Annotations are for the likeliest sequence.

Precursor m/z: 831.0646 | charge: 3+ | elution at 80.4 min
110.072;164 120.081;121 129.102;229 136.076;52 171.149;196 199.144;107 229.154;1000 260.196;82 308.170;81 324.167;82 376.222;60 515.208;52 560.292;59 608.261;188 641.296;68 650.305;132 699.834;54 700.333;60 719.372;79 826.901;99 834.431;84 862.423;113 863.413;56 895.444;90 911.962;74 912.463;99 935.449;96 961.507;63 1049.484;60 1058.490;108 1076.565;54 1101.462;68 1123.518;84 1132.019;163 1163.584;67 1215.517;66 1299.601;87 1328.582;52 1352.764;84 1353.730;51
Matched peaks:
229.154  y2
376.222  y3
1076.565  y9
1163.584  y10
324.167  b3
1215.517  b11
608.261  b11(2+)
1328.582  b12
1058.490  b19(2+)
1132.019  b20(2+)
1049.484  b19-H2O(2+)
1123.518  b20-NH3(2+)
110.072  immonium H
120.081  immonium F
Best match: SVHTDKESSEDISETNDKLFPL (confidence 90%)
Mods: none
Chemical formula: C106H167N27O42
Precursor error: -1.7 ppm
Intensity explained: 50%
Bonds covered: 6 of 21
Protein: Reticulon-3 (RTN3, O95197)
Order not fixed by the main ion series: S1-H3, T4-D11, E14-L19, P21-L22

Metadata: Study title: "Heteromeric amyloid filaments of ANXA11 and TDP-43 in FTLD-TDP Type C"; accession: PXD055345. The sample was prepared from Homo sapiens. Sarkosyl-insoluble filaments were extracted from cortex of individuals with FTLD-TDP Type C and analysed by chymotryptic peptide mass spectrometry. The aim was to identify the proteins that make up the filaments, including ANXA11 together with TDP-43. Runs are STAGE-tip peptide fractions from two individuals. Sample details: material: prefrontal cortex, sarkosyl-insoluble filament extract; clinical group: FTLD-TDP type C; extract: sarkosyl-insoluble, chymotrypsin digest; fraction: 2. The protease here was chymotrypsin. Precursors were fragmented using HCD; instrument: Q Exactive Plus.